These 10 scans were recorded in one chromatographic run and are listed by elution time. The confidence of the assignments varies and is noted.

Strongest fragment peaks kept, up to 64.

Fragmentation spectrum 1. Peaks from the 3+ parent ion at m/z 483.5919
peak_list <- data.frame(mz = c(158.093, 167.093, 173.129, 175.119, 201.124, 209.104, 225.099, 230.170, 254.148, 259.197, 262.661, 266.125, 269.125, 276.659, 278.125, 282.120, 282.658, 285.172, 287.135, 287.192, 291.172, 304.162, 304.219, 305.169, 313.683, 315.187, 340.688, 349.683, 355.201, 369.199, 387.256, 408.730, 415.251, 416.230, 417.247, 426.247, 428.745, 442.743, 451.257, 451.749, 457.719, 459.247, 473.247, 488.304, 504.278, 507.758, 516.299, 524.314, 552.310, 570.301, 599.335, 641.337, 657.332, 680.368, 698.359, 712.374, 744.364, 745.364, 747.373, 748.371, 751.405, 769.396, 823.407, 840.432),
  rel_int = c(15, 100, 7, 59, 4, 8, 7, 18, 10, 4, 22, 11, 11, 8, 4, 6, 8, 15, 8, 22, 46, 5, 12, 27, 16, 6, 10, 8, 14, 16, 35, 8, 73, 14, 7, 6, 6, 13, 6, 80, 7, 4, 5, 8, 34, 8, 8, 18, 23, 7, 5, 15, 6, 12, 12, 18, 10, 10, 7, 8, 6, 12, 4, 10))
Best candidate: no peptide assigned

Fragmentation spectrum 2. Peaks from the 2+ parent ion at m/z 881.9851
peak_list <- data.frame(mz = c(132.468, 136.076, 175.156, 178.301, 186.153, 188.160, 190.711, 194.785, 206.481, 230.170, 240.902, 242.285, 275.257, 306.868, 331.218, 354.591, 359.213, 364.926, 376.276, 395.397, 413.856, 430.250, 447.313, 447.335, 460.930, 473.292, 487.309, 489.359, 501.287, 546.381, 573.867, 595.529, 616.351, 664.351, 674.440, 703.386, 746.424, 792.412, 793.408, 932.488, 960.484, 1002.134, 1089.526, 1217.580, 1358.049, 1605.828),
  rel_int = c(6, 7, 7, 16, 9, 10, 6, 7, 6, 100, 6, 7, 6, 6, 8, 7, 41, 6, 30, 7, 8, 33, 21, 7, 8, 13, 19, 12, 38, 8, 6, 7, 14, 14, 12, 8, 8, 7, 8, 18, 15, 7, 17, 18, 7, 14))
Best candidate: K[TMT6plex]EESAGEEQVAK[TMT6plex]
Confidence: very likely
Runners-up: none found
Chemical formula: C69[13C]8H129N17[15N]2O27
Explained intensity: 43%
From protein: Neurofilament light polypeptide (Nefl, P08551)
Fragment assignments:
ion	m/z
y1 +K[TMT6plex]	376.276
y2 +A	447.313
y3 +V	546.381
y4 +Q	674.440
b2 +K[TMT6plex]E	487.309
b3 +E	616.351
b4 +S	703.386
b7 +AGE	960.484
b8 +E	1089.526
b9 +Q	1217.580
a7	932.488
whole tag	230.170

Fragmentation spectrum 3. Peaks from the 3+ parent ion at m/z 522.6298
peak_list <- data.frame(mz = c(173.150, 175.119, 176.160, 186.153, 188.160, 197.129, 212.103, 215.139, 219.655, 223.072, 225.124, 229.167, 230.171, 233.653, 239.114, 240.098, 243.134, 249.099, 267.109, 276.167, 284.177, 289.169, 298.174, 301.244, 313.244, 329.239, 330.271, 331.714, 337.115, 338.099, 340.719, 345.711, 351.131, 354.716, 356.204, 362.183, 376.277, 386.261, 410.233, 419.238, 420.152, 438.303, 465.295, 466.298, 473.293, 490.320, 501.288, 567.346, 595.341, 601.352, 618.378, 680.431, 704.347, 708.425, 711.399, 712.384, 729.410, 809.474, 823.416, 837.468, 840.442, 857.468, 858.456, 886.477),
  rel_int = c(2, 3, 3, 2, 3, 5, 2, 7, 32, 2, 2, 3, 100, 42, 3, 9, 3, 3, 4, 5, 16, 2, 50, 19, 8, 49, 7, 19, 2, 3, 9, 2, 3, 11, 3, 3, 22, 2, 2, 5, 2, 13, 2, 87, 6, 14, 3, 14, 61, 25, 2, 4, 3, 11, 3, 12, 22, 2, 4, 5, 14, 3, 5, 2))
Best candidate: [TMT6plex]-VHELEQ[Ammonia-loss]QNK[TMT6plex]
Confidence: likely
Runners-up: none found
Fragment assignments:
ion	m/z
y1 +K[TMT6plex]	376.277
y2 +N	490.320
y3 +Q	618.378
y4 +Q[Ammonia-loss]	729.410
y5 +E	858.456
b1 +[TMT6plex]-V	329.239
b2 +H	466.298
b2++	233.653
b3 +E	595.341
b3++	298.174
b4 +L	708.425
b4++	354.716
b5 +E	837.468
b5++	419.238
y2-NH3	473.293
y3-NH3	601.352
y4-H2O	711.399
y4-NH3	712.384
y5-H2O	840.442
b3-H2O++	289.169
b4-H2O++	345.711
b5-H2O++	410.233
a1	301.244
a2	438.303
a3	567.346
a4	680.431
a5	809.474
int Q[Ammonia-loss]Q-CO	212.103
int EL-CO	215.139
int EL-H2O	225.124
int HE-CO	239.114
int Q[Ammonia-loss]Q	240.098
int EL	243.134
int HE-H2O	249.099
int HE	267.109
whole tag	230.171

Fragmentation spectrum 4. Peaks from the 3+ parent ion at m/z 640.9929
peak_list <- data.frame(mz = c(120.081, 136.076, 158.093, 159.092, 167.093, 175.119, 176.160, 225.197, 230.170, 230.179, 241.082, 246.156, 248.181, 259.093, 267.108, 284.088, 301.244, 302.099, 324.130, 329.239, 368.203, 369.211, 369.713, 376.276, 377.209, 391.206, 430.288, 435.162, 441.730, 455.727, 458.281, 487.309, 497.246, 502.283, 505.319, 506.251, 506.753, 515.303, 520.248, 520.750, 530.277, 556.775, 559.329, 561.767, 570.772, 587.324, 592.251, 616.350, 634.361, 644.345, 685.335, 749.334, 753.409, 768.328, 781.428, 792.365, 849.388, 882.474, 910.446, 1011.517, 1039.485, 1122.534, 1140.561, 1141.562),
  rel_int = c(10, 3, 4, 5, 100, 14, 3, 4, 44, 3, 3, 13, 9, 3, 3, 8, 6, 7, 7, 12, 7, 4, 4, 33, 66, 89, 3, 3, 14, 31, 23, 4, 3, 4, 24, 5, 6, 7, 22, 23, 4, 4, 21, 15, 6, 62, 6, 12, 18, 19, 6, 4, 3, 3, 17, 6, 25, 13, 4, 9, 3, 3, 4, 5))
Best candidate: [TMT6plex]-VEEH[Carbamidomethyl]EETFEEK[TMT6plex]
Confidence: likely
Runners-up: none found
Fragment assignments:
ion	m/z
y1 +K[TMT6plex]	376.276
y2 +E	505.319
y3 +E	634.361
y4 +F	781.428
y5 +T	882.474
y6 +E	1011.517
y7 +E	1140.561
b1 +[TMT6plex]-V	329.239
b2 +E	458.281
b3 +E	587.324
b4++ +H[Carbamidomethyl]	391.206
b5 +E	910.446
b5++	455.727
b6 +E	1039.485
b6++	520.248
b7++ +T	570.772
y2-H2O	487.309
y3-H2O	616.350
b7-H2O	1122.534
b7-H2O++	561.767
a1	301.244
a2	430.288
a3	559.329
int EE-H2O	241.082
int EE	259.093
int EH[Carbamidomethyl]	324.130
imm. F	120.081
whole tag	230.170
b6++ iso1	520.750
y7 iso1	1141.562

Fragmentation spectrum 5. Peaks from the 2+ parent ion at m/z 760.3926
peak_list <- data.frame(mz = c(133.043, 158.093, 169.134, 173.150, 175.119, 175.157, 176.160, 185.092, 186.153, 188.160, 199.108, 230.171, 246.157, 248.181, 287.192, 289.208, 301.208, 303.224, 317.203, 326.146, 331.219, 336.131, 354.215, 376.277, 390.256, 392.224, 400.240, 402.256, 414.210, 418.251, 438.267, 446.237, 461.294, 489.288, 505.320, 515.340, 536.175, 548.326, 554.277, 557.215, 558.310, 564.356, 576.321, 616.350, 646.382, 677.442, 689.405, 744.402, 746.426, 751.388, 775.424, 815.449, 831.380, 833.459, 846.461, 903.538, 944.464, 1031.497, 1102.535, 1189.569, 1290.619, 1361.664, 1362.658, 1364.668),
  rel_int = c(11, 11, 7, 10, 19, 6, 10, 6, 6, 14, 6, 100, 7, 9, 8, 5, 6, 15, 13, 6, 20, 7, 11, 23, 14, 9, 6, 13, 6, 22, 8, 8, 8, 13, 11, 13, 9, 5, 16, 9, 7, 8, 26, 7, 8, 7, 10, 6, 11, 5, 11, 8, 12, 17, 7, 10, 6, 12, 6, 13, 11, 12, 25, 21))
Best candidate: [TMT6plex]-TSASIGSLC[Carbamidomethyl]AD[Dehydrated]AR
Confidence: very likely
Runners-up: none found
Chemical formula: C59[13C]4H107N18[15N]O22S
Explained intensity: 53%
From protein: Myelin proteolipid protein (Plp1, P60202)
Fragment assignments:
ion	m/z
y1 +R	175.119
y2 +A	246.157
y4 +AD[Dehydrated]	414.210
y8	831.380
y9 +I	944.464
y10 +S	1031.497
y11 +A	1102.535
y12 +S	1189.569
b1 +[TMT6plex]-T	331.219
b2 +S	418.251
b3 +A	489.288
b4 +S	576.321
b5 +I	689.405
b6 +G	746.426
b7 +S	833.459
y1-NH3	158.093
y3-NH3	326.146
y5-NH3	557.215
b2-H2O	400.240
b4-H2O	558.310
b7-H2O	815.449
a1	303.224
a2	390.256
a3	461.294
a4	548.326
p-H2O++	751.388
imm. C(cam)	133.043
whole tag	230.171

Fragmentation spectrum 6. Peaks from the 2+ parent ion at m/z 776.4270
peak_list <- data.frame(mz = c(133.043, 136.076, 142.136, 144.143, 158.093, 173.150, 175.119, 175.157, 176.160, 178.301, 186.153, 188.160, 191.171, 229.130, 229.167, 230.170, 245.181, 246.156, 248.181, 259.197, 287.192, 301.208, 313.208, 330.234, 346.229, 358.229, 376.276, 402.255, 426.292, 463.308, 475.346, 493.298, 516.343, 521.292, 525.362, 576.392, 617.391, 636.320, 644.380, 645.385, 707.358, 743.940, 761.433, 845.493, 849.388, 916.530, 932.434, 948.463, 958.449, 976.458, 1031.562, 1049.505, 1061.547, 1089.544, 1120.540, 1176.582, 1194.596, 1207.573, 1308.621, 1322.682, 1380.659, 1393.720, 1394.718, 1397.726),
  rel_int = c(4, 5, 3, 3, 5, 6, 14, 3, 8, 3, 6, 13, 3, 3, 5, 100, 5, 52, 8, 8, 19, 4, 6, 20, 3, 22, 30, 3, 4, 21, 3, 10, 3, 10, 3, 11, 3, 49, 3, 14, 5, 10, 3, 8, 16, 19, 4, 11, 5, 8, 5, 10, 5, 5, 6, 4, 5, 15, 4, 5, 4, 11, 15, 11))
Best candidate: [TMT6plex]-GAYDAQ[Ammonia-loss]GTLSK[TMT6plex]
Confidence: likely
Runners-up: none found
Fragment assignments:
ion	m/z
y1 +K[TMT6plex]	376.276
y2 +S	463.308
y3 +L	576.392
y6 +Q[Ammonia-loss]GT	845.493
y7 +A	916.530
y8 +D	1031.562
b1 +[TMT6plex]-G	287.192
b2 +A	358.229
b3 +Y	521.292
b4 +D	636.320
b5 +A	707.358
b8 +Q[Ammonia-loss]GT	976.458
b9 +L	1089.544
b10 +S	1176.582
b8-H2O	958.449
a1	259.197
a2	330.234
a3	493.298
a8	948.463
a9	1061.547
imm. Y	136.076
whole tag	230.170

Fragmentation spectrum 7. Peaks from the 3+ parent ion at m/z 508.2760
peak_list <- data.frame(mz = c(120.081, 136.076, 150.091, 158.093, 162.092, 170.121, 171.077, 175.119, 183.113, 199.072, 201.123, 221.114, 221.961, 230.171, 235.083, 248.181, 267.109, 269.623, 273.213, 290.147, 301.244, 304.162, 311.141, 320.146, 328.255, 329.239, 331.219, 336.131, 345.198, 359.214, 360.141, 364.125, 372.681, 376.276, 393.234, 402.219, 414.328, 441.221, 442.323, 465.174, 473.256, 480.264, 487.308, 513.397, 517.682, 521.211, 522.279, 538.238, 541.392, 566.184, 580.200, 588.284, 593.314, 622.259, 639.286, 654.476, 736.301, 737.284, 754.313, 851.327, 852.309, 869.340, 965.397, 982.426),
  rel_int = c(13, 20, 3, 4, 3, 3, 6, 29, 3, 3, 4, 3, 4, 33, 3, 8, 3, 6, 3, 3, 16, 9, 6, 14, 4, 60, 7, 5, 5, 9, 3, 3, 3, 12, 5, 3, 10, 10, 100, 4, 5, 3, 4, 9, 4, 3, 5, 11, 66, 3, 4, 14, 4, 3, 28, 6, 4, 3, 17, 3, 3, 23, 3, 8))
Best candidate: [TMT6plex]-VLVLDDTN[Ammonia-loss]HER
Confidence: likely
Runners-up: none found
Fragment assignments:
ion	m/z
y1 +R	175.119
y2 +E	304.162
y3 +H	441.221
y3++	221.114
y4 +N[Ammonia-loss]	538.238
y4++	269.623
y5 +T	639.286
y5++	320.146
y6 +D	754.313
y7 +D	869.340
y8 +L	982.426
b1 +[TMT6plex]-V	329.239
b2 +L	442.323
b3 +V	541.392
b4 +L	654.476
y1-NH3	158.093
y4-NH3	521.211
y5-NH3	622.259
y5-H2O++	311.141
y6-H2O	736.301
y6-NH3	737.284
y7-H2O	851.327
y7-NH3	852.309
y8-NH3	965.397
a1	301.244
a2	414.328
a3	513.397
int TN[Ammonia-loss]-CO	171.077
int TN[Ammonia-loss]	199.072
int N[Ammonia-loss]H	235.083
int HE	267.109
int TN[Ammonia-loss]H	336.131
int N[Ammonia-loss]HE	364.125
int TN[Ammonia-loss]HE	465.174
whole tag	230.171

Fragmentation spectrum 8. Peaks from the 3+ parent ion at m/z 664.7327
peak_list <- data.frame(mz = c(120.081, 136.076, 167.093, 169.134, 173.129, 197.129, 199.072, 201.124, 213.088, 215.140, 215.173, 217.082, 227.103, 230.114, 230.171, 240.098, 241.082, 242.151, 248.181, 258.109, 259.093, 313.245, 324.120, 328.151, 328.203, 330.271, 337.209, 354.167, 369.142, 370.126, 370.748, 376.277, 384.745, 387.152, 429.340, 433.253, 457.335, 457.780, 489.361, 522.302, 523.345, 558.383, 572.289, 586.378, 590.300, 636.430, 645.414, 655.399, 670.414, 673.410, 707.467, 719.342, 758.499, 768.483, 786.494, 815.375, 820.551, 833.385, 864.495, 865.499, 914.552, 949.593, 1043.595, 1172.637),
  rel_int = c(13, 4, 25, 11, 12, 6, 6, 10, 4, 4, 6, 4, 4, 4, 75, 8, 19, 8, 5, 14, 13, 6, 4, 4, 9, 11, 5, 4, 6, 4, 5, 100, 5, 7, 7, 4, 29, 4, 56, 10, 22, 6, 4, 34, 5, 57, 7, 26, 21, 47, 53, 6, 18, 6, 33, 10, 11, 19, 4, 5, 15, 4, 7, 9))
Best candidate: K[TMT6plex]VESLQEEIAFLK[TMT6plex]
Confidence: near certain
Runners-up: none found
Chemical formula: C86[13C]8H156N18[15N]2O26
Explained intensity: 80%
From protein: Vimentin (Vim, P20152)
Fragment assignments:
ion	m/z
y1 +K[TMT6plex]	376.277
y2 +L	489.361
y3 +F	636.430
y4 +A	707.467
y5 +I	820.551
y6 +E	949.593
b2 +K[TMT6plex]V	457.335
b3 +E	586.378
b4 +S	673.410
b4++	337.209
b5 +L	786.494
b6 +Q	914.552
b6++	457.780
b7 +E	1043.595
b7++	522.302
b8 +E	1172.637
b4-H2O	655.399
b4-H2O++	328.203
b5-H2O	768.483
b5-H2O++	384.745
a1	330.271
a2	429.340
a3	558.383
a4	645.414
a5	758.499
int SL-CO	173.129
int ES-H2O	199.072
int SL	201.124
int ES	217.082
int QE-CO	230.114
int QE-H2O	240.098
int EE-H2O	241.082
int LQ	242.151
int QE	258.109
int EE	259.093
int QEE-H2O	369.142
int QEE	387.152
imm. F	120.081
whole tag	230.171

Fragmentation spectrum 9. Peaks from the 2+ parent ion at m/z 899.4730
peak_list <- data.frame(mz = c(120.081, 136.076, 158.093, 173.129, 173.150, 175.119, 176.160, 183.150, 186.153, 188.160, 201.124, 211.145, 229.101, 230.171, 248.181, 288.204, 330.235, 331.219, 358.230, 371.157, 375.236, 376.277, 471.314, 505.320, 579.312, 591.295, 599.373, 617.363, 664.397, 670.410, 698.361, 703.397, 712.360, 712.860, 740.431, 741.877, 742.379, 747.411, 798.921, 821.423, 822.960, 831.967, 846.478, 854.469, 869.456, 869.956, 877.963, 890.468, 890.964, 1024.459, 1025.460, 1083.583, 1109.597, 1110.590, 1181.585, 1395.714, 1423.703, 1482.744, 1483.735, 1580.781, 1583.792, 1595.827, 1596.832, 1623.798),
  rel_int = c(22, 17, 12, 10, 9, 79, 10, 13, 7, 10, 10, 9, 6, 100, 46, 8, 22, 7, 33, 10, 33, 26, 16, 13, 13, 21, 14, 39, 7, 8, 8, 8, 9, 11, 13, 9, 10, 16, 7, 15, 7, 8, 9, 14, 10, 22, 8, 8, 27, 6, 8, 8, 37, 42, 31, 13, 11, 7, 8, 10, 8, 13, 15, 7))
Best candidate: [TMT6plex]-QLQALTC[Carbamidomethyl]DLESLR plus a sodium ion in place of a proton (+21.982 Da), site not determined
Confidence: very likely
Runners-up: none found
From protein: Glial fibrillary acidic protein (Gfap, P03995)
Fragment assignments:
ion	m/z
y1 +R	175.119
y2 +L	288.204
y3 +S	375.236
y5 +LE	617.363
b1 +[TMT6plex]-Q	358.230
b2 +L	471.314
b3 +Q	599.373
b4 +A	670.410
b8	1181.585
b10 +LE	1423.703
y1-NH3	158.093
a1	330.235
a10	1395.714
p-H2O++	890.468
p-NH3++	890.964
whole tag	230.171

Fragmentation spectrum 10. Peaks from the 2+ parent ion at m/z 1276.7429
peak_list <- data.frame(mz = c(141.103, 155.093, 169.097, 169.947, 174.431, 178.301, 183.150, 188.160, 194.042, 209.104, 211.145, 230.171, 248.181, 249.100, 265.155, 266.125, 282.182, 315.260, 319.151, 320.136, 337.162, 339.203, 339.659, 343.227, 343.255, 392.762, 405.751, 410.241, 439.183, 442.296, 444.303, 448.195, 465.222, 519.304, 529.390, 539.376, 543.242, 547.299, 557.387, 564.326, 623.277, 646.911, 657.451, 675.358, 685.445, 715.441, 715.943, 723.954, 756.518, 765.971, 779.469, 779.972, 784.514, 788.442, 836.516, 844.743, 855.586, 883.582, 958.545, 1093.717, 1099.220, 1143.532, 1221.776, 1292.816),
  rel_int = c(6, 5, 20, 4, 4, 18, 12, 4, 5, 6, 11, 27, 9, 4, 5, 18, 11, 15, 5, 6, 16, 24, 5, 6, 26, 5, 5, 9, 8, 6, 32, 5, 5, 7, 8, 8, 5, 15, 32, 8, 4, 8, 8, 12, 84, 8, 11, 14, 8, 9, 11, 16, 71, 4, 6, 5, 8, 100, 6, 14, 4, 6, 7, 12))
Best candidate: [TMT6plex]-LTIQVVPIQAHQIEN[Deamidated]GALPALP
Confidence: very likely
Runners-up: none found
Chemical formula: C114[13C]4H195N28[15N]O33
Explained intensity: 76%
From protein: Isoform 2 of Glial fibrillary acidic protein (Gfap, P03995-2)
Fragment assignments:
ion	m/z
b1 +[TMT6plex]-L	343.255
b2 +T	444.303
b3 +I	557.387
b4 +Q	685.445
b5 +V	784.514
b6 +V	883.582
b8 +PI	1093.717
b9 +Q	1221.776
b10 +A	1292.816
b11++ +H	715.441
b12++ +Q	779.469
y2-H2O	211.145
y3-H2O	282.182
b3-H2O	539.376
a1	315.260
a3	529.390
a4	657.451
a5	756.518
a6	855.586
int PA-CO	141.103
int PA	169.097
int AH	209.104
int HQ	266.125
int QAH	337.162
int PIQ	339.203
int PIQA	410.241
int QAHQ	465.222
int PIQAH	547.299
int PIQAHQ	675.358
whole tag	230.171
b11++ iso1	715.943
b12++ iso1	779.972

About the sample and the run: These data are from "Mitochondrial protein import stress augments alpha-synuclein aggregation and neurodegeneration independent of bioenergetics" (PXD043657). Material from Mus musculus was analysed. Proteins were cut into peptides with trypsin. What were the spectra measured on? Orbitrap Fusion Lumos.